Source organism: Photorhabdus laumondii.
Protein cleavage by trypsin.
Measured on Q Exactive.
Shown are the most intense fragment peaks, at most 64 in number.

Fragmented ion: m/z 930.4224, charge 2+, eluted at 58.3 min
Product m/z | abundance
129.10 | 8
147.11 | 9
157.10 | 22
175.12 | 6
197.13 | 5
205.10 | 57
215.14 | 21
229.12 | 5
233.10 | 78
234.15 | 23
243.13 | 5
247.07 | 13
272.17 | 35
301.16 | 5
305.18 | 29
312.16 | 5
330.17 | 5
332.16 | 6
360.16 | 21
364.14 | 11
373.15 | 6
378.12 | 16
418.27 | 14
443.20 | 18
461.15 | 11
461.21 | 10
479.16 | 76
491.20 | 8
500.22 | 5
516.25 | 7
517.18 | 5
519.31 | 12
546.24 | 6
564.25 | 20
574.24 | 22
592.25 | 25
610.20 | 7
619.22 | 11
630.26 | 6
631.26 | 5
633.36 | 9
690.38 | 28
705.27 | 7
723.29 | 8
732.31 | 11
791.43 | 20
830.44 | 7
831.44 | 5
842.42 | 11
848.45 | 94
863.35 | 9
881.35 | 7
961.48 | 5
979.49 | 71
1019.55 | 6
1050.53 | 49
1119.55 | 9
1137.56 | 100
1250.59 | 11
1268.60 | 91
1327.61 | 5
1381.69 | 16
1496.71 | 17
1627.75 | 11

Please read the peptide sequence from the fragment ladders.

Since the precursor at m/z 930.4224 has charge 2+, its neutral mass is 1858.830 Da.

The y ladder begins at 19.018 (water plus a proton) and is read from the C-terminus:
y1 147.11: +128.09 = K
y2 234.15: +87.04 = S
y3 305.18: +71.03 = A
y4 418.27: +113.09 = L/I
y5 519.31: +101.04 = T
y6 633.36: +114.05 = N
y7 690.38: +57.02 = G
y8 791.43: +101.05 = T
y9 848.45: +57.02 = G
y10 979.49: +131.04 = M
y11 1050.53: +71.04 = A
y12 1137.56: +87.03 = S
y13 1268.60: +131.04 = M
y14 1381.69: +113.09 = L/I
y15 1496.71: +115.02 = D
y16 1627.75: +131.04 = M
Step from the last y ion to MH+: 232.09 = perhaps M + T (order unknown)

b series, reading in from the N-terminus, initial value a proton (1.007):
b2 233.10: +232.09 = perhaps M + T (order unknown)
b3 364.14: +131.04 = M
b4 479.16: +115.02 = D
b5 592.25: +113.09 = L/I
b6 723.29: +131.04 = M
b8 881.35: +158.06 = perhaps A + S, or G + T (order unknown)

That gives <gap 232.09>MDLMSAMGTGNTLASK; these steps do not settle the rest. Leu and Ile weigh the same, so both are written L.

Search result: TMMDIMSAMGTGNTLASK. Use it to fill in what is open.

TM accounts for the 232.09 gap (calc. 232.088).
Its calculated mass is 1858.830 Da, and the precursor gives 1858.830.

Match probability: 99%
Assignments: 129.10 y1-H2O | 147.11 y1 | 197.13 internal TL-H2O | 205.10 a2 | 215.14 internal TL | 229.12 internal DI | 233.10 b2 | 234.15 y2 | 247.07 internal MD | 305.18 y3 | 332.16 internal IMS | 360.16 internal MDI | 364.14 b3 | 378.12 internal MMD | 418.27 y4 | 461.15 b4-H2O | 479.16 b4 | 491.20 internal MMDI | 519.31 y5 | 564.25 a5 | 574.24 b5-H2O | 592.25 b5 | 633.36 y6 | 690.38 y7 | 723.29 b6 | 791.43 y8 | 830.44 y9-H2O | 831.44 y9-H2O 13C | 848.45 y9 | 863.35 b8-H2O | 881.35 b8 | 961.48 y10-H2O | 979.49 y10 | 1050.53 y11 | 1119.55 y12-H2O | 1137.56 y12 | 1250.59 y13-H2O | 1268.60 y13 | 1381.69 y14 | 1496.71 y15 | 1627.75 y16